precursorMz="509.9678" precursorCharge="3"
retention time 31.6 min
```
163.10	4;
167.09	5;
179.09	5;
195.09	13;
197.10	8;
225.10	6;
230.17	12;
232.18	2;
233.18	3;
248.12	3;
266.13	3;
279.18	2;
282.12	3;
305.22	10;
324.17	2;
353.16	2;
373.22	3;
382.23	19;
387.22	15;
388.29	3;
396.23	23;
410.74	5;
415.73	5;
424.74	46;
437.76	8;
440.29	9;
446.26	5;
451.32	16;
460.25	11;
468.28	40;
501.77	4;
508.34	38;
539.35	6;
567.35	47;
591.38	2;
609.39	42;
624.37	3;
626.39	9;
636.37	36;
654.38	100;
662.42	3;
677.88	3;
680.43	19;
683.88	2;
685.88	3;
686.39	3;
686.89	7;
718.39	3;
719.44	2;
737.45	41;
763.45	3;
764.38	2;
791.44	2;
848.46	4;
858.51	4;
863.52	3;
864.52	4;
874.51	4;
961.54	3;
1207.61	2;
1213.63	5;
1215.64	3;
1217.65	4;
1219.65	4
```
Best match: [TMTpro]-YVSHGATGK[TMTpro] - 99%
PTMs: a TMTpro tag on the N-terminus and a TMTpro tag on K9
Calculated mass: 1526.8702 Da
Explained intensity: 83%
Cleavages seen: 8 of 8
From protein: Argininosuccinate synthase (Ass1, P16460)
Taxon: Mus musculus
Neutral mass: 1526.882 Da
Order not shown by the fragments: none
Explained peaks: b3+ 654.38, b2+ 567.35, b5++ 424.74, y3+ 609.39, y5+ 737.45, b1+ 468.28, y2+ 508.34, b3-H2O+ 636.37, b4++ 396.23, y4+ 680.43, y1+ 451.32, b4-H2O++ 387.22, HG internal 195.09, b6++ 460.25, tag ion 305.22, a1+ 440.29, a3+ 626.39, SH-CO internal 197.10, y6++ 437.76, SH internal 225.10, a2+ 539.35, b5-H2O++ 415.73, HG-CO internal 167.09, y6+ 874.51, b7-H2O++ 501.77, b5+ 848.46, HGA internal 266.13, SHG internal 282.12, y7+ 961.54, y4-H2O+ 662.42, a4+ 763.45, y5-H2O+ 719.44, y3-H2O+ 591.38, SHGA internal 353.16, VSH internal 324.17, b4+ 791.44

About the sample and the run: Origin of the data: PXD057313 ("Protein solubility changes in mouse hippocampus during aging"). This one is from Mus musculus. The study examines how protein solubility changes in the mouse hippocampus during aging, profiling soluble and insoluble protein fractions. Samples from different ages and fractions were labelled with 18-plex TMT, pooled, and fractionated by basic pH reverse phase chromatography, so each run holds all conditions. Sample conditions: run type: fraction series; material: hippocampus; fraction: 6. Proteolysis: trypsin. Acquisition details: instrument Orbitrap Exploris 480, fragmentation HCD.